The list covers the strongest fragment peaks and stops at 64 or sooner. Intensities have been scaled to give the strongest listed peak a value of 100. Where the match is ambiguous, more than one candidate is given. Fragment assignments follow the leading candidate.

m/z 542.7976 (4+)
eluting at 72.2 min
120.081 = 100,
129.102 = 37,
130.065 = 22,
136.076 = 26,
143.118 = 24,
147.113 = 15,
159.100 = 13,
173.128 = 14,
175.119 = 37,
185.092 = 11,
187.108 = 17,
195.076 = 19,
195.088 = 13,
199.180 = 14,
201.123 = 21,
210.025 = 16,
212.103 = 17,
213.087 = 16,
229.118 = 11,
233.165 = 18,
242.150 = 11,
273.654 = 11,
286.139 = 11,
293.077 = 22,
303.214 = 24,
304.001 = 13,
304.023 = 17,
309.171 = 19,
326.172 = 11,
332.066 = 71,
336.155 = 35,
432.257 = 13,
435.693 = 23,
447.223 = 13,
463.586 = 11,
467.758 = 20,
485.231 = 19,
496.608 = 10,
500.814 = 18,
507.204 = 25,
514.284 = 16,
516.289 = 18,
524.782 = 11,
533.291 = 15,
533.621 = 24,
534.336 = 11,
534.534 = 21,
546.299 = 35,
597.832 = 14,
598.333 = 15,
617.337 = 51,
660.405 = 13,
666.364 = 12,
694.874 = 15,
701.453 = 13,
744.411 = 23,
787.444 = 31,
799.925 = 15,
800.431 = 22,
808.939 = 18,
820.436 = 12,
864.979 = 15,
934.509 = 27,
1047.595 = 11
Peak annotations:
y1 +R: 175.119
y2 +K: 303.214
y3 +E: 432.257
y4 +N: 546.299
y4++: 273.654
y5 +A: 617.337
y5++: 309.171
y7 +GL: 787.444
y8 +F: 934.509
y8++: 467.758
y9 +L: 1047.595
y10++ +F: 597.832
y11++ +H: 666.364
y12++ +G: 694.874
y12+++: 463.586
y13++ +V: 744.411
y13+++: 496.608
y15++ +IQ: 864.979
y18++++ +PDL: 514.284
b2 +NP: 212.103
y14-NH3++: 799.925
b2-NH3: 195.076
int PD-CO: 185.092
int GH: 195.088
int DL-CO: 201.123
int PD: 213.087
int DL: 229.118
int IQ: 242.150
int PDL: 326.172
immonium F: 120.081
y10++ isotope: 598.333
y14-NH3++ isotope: 800.431
Best hit: NPDLIQVGHFLFGLANEKR (0.99)
Modified residues: none
Formula: C99H154N28O27
Monoisotopic mass: 2167.1538 Da
Matched intensity: 51%
From protein: NACHT, LRR and PYD domains-containing protein 7 (NLRP7, Q8WX94)
Protein positions: 512-530
Precursor neutral mass: 2167.161 Da

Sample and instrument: The origin of the sample is Homo sapiens. Single-cell label-free proteomics compared human oocytes at the germinal vesicle (immature) stage with metaphase II oocytes matured in vitro or in vivo, to describe protein changes during maturation and heterogeneity of in vitro matured oocytes. Several oocytes were often taken from the same donor. Sample details: material: oocyte (single cell); time: germinal vesicle stage; treatment: none (immature). The protease here was trypsin. Mass spectrometer: Q Exactive HF. Fragmentation method: HCD.